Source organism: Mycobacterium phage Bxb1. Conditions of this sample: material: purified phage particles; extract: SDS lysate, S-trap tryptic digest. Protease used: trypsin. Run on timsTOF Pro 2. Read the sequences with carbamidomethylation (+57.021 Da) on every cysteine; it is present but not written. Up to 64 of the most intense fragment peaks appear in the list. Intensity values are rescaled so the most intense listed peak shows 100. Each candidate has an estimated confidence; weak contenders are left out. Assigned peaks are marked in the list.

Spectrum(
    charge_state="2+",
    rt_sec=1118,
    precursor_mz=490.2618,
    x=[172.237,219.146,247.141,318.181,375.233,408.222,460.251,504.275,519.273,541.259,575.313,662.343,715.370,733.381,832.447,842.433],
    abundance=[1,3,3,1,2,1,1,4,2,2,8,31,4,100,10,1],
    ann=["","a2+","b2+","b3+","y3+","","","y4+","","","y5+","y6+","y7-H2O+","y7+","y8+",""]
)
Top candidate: FVASAETVR (confidence 0.99)
Modifications: none
Formula: C43H70N12O14
Monoisotopic mass: 978.5134 Da
Matched intensity: 95%
Backbone bonds with an ion: 6 of 8
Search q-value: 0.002
Precursor neutral mass: 978.509 Da
Specificity: one end was not made by the enzyme